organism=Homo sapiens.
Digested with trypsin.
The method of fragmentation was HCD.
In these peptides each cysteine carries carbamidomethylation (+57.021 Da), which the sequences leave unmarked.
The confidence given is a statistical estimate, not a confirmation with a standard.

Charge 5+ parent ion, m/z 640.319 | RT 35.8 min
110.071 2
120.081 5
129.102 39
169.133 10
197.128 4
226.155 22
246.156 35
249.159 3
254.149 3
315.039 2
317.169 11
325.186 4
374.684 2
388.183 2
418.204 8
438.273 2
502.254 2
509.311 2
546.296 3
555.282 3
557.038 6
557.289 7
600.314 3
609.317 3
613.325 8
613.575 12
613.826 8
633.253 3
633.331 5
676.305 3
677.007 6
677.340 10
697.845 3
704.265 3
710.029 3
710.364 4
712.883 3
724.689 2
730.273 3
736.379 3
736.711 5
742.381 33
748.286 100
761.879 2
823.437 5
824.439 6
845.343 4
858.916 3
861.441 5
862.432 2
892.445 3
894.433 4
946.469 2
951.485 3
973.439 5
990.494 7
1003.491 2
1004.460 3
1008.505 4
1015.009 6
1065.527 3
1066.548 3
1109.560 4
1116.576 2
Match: TMREDDPKPVGALAGHQDGITFIDSKGDAR
Confidence: 0.99
Modified residues: none
Elemental formula: C135H217N41O47S
Theoretical neutral mass: 3196.5571 Da
Bond coverage: 18 of 29
From protein: DDB1- and CUL4-associated factor 11 (DCAF11, Q8TEB1)
Location: 339-368
Protein's organism: Homo sapiens
Neutral mass: 3196.559 Da
Order taken from the database: T1-D6, G11-L13, G15-H16, D18-I20, A29-R30
Assignments:
110.071 2 immonium H
120.081 5 immonium F
129.102 39 ?
169.133 10 int PV-CO
197.128 4 int PV
226.155 22 int PK
246.156 35 y2
249.159 3 ?
254.149 3 int PVG
315.039 2 ?
317.169 11 y6++
325.186 4 int PVGA
374.684 2 y7++
388.183 2 int DSKG
418.204 8 y4
438.273 2 int PVGAL
502.254 2 ?
509.311 2 int PVGALA
546.296 3 y5
555.282 3 y10++
557.038 6 ?
557.289 7 ?
600.314 3 ?
609.317 3 ?
613.325 8 ?
613.575 12 ?
613.826 8 ?
633.253 3 ?
633.331 5 y6
676.305 3 ?
677.007 6 y20+++
677.340 10 y20+++ M+1
697.845 3 y13++
704.265 3 ?
710.029 3 y21+++
710.364 4 y21+++ M+1
712.883 3 ?
724.689 2 ?
730.273 3 b6-H2O
736.379 3 ?
736.711 5 ?
742.381 33 y22+++
748.286 100 b6
761.879 2 y14++
823.437 5 ?
824.439 6 ?
845.343 4 b7
858.916 3 y16++
861.441 5 y8
862.432 2 ?
892.445 3 ?
894.433 4 y17++
946.469 2 b27+++
951.485 3 ?
973.439 5 b8
990.494 7 y9-H2O
1003.491 2 ?
1004.460 3 ?
1008.505 4 y9
1015.009 6 y20++
1065.527 3 ?
1066.548 3 ?
1109.560 4 y10
1116.576 2 ?